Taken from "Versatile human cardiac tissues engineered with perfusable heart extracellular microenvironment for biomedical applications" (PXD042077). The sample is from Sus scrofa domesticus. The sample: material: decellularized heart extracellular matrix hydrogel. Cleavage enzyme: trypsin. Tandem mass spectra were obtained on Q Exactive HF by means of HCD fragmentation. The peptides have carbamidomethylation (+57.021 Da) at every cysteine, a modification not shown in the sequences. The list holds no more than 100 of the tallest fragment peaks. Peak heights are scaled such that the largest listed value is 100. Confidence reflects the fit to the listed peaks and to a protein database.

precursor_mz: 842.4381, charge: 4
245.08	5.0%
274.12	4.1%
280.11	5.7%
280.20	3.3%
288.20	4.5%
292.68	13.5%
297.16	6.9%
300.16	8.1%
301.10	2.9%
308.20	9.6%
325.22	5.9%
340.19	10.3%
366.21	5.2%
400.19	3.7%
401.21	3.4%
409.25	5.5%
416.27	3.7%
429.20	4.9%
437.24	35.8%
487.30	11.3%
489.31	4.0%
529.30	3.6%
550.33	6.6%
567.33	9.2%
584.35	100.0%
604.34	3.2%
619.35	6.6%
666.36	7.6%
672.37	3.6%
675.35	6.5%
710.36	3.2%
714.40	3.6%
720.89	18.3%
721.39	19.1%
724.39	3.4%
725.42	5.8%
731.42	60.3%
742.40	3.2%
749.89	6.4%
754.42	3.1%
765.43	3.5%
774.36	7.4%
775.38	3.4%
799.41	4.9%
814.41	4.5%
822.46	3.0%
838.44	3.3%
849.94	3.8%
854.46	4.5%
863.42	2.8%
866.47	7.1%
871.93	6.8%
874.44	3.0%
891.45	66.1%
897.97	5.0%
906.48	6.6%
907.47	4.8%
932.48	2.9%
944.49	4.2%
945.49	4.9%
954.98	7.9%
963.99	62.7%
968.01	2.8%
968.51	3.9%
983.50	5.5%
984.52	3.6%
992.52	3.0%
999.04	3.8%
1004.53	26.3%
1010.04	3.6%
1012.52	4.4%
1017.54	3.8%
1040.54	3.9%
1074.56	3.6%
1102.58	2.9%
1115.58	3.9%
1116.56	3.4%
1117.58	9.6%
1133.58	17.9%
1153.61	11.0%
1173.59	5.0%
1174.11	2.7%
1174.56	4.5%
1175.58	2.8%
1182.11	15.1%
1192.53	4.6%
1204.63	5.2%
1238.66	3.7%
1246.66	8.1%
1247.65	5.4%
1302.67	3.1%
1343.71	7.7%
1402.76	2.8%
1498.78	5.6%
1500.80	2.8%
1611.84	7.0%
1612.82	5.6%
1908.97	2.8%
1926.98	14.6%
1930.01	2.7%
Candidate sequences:
- ALDEPVKTEGISKDNTLDPPLELCFPAQLR: 99%
Elemental formula: C148H240N38O49S | Mass error: +1.7 ppm | Backbone bonds with an ion: 21 of 29 | Observed mass: 3365.723 Da | Residues the ladder does not order: A1-D3, P5-T8, S12-D14, L29-R30
Fragment assignments:
- 245.08: internal DE
- 274.12: internal LC
- 288.20: y2
- 292.68: y5^2
- 297.16: internal PAQ
- 300.16: b3
- 308.20: internal PPL
- 325.22: internal PVK
- 340.19: internal PLE
- 366.21: y6^2
- 401.21: a4
- 416.27: y3
- 429.20: b4
- 437.24: internal PPLE
- 487.30: y4
- 550.33: internal PPLEL
- 567.33: y5-17
- 584.35: y5
- 672.37: y11^2
- 675.35: b19^3
- 714.40: y6-17
- 720.89: y12^2
- 721.39: y12^2 13C
- 731.42: y6
- 742.40: b14^2
- 799.41: b15^2
- 849.94: b16^2
- 854.46: b8
- 891.45: y7
- 897.97: b17-17^2
- 906.48: b17^2
- 954.98: b18-18^2
- 963.99: b18^2
- 983.50: b9
- 1004.53: y8
- 1012.52: b19^2
- 1040.54: b10
- 1115.58: y9-18
- 1116.56: y9-17
- 1117.58: b21^2
- 1133.58: y9
- 1153.61: b11
- 1173.59: b22-17^2
- 1182.11: b22^2
- 1238.66: b23^2
- 1246.66: y10
- 1343.71: y11
- 1908.97: b18-18
- 1926.98: b18